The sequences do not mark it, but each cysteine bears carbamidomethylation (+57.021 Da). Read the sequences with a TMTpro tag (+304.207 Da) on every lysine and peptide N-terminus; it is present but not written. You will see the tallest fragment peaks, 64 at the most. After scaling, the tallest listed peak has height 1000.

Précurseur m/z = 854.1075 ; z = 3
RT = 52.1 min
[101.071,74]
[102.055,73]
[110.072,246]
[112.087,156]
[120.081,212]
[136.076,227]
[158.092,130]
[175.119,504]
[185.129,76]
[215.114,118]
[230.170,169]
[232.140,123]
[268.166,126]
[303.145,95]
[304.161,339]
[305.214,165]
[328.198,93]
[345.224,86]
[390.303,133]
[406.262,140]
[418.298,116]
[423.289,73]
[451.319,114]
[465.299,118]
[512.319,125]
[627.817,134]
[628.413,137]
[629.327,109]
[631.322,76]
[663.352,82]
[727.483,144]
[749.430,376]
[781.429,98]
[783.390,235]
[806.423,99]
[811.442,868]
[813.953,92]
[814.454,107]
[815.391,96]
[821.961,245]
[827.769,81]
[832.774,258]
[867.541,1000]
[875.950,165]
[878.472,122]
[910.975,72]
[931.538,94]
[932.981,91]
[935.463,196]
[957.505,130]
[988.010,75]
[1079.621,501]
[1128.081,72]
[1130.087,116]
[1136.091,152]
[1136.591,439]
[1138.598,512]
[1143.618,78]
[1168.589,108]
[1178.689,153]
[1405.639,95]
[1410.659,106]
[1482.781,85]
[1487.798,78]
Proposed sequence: TSM(ox)TEEYRVPDGM(ox)VGLIIGR
How sure: high
Calculated mass: 2559.2998 Da
Mass error: +0.4 ppm
Bond coverage: 9 of 19
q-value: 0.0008
From protein: Far upstream element-binding protein 2 (KHSRP, Q92945)
Measured neutral mass: 2559.301 Da
Order not fixed by the main ion series: S2-E6, Y7-V9, P10-D11, G12-M13, G15-I17
Fragment assignments:
  102.055 Imm-E
  112.087 Imm-R-NH3
  136.076 Imm-Y
  158.092 y1-NH3
  175.119 y1
  215.114 y2-NH3
  232.140 y2
  305.214 intact tag
  328.198 y3-NH3
  345.224 y3
  406.262 b1
  465.299 a2
  628.413 y6
  727.483 y7
  749.430 y14-CH4SO²⁺
  781.429 y14²⁺
  806.423 b5-CH4SO
  815.391 b11²⁺
  832.774 precursor-CH4SO³⁺
  867.541 y9-CH4SO
  931.538 y9
  935.463 b6-CH4SO
  1079.621 y11-CH4SO
  1143.618 y11
  1178.689 y12-CH4SO

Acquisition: The specimen is from Homo sapiens. The enzyme used for digestion was trypsin. Run on Q Exactive, fragmented with HCD.